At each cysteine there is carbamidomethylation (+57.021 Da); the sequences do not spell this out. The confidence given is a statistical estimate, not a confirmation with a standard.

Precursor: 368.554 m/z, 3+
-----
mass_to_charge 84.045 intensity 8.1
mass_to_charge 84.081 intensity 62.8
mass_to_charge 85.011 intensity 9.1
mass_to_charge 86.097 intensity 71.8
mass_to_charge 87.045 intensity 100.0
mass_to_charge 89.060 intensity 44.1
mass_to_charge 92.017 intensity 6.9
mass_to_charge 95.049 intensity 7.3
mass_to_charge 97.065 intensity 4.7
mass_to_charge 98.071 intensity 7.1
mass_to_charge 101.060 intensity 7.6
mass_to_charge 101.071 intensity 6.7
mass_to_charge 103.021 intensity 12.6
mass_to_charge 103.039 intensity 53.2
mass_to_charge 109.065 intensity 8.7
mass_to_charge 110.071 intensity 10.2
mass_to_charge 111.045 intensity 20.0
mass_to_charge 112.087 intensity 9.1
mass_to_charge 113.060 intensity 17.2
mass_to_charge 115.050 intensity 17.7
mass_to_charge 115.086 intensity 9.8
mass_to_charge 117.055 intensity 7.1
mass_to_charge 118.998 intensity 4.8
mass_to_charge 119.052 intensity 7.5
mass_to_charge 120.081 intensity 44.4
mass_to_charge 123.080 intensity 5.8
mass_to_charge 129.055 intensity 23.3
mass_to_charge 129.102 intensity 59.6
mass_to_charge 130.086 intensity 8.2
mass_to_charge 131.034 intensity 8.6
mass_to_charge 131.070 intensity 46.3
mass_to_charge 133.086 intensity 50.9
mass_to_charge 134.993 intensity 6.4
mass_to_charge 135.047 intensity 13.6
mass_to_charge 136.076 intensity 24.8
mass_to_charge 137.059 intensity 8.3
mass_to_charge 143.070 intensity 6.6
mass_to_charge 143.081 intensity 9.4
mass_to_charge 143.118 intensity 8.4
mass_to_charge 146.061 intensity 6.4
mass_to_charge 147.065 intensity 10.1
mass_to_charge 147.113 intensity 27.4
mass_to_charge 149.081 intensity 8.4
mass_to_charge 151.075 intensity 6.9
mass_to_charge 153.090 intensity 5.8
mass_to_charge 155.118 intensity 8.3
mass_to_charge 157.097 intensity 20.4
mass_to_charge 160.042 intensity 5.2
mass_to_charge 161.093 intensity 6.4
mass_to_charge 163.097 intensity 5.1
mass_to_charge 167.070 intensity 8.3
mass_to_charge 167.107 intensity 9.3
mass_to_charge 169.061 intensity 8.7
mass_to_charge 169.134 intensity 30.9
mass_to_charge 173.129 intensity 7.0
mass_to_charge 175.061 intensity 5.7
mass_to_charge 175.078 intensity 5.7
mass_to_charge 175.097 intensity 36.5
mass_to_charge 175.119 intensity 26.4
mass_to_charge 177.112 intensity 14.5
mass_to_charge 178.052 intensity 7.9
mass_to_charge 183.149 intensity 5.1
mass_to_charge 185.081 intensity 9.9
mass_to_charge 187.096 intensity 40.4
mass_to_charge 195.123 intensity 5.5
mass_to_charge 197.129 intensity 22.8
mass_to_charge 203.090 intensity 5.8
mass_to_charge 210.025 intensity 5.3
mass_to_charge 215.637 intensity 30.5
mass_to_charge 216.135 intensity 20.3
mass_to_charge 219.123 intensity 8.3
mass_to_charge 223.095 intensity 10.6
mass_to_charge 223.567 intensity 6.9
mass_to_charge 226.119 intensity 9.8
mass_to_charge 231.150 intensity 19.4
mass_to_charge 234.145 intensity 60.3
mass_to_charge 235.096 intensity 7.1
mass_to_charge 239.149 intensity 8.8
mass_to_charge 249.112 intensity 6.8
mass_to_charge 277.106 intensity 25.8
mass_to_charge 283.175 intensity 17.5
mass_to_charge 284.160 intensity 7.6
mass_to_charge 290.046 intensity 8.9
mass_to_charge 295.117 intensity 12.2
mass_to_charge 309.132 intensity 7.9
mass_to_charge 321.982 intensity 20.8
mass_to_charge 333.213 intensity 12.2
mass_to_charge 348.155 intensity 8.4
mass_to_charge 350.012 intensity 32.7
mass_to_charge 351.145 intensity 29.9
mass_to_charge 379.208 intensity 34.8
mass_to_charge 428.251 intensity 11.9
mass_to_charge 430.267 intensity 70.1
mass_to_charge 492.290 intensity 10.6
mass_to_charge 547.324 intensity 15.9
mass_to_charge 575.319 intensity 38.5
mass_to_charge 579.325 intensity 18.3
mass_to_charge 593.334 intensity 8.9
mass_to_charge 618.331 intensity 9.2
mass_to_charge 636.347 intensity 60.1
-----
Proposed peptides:
  KVEAFVPVSK - almost certain
Chemical formula: C52H86N12O14
Intensity explained: 26%
Stretches of unproven order: K1-A4
Assignments:
y1 147.113
y2 234.145
y3 333.213
y4 430.267
y4^2+ 215.637
b4 428.251
b5 575.319
y1-H2O 129.102
y1-NH3 130.086
y2-H2O 216.135
y2-NH3^2+ 109.065
a5 547.324
immonium E-H2O 84.045
immonium K-NH3 84.081
immonium F 120.081

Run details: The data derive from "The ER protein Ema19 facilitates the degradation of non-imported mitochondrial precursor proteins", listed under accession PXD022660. The study covers Chlamydomonas reinhardtii and Saccharomyces cerevisiae. Sample details: material: cell lysate; medium: full medium with 2% glucose; extract: GFP-Trap co-immunoprecipitation, on-bead tryptic digest. Enzyme used for proteolysis: trypsin. Measurements were performed with Q Exactive HF as the instrument. These are deconvoluted peaks, so an ion of higher charge, the precursor included, can appear at its 1+ m/z.